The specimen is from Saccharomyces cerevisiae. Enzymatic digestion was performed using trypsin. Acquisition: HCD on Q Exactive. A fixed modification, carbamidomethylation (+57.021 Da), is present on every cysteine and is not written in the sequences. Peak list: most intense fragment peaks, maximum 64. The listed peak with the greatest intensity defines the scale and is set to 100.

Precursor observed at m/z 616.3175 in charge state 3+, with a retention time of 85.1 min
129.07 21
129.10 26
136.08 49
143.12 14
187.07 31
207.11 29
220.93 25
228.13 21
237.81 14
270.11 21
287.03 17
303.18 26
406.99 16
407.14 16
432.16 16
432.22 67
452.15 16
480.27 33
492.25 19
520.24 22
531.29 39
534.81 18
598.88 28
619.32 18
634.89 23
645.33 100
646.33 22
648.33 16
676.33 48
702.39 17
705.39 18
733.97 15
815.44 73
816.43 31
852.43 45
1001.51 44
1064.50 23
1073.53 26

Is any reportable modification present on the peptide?
No, none to report.

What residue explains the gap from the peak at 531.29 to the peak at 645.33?
The gap comes to 114.04. The residue that fits is asparagine (N), residue mass 114.04.

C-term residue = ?
R = arginine.

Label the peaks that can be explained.
  303.18 y2
  432.22 y3
  531.29 y4
  645.33 y5
  815.44 y7
  1001.51 y9
  520.24 b5
  619.32 b6
  676.33 b7
  492.25 y9-H2O++
  705.39 y14-NH3++
  207.11 a2
  129.07 int(AG)
  187.07 int(AD)
  228.13 int(LN)
  136.08 Imm-Y

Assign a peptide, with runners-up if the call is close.
YADAVVGVAGEGLNVEQR (99%)

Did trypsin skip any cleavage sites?
No, none.

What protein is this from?
Pleiotropic ABC efflux transporter of multiple drugs (PDR5, P33302), residues 998 to 1015.

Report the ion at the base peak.
mz=645.33; ion=y5; description=the last 5 residues (NVEQR), charge 1+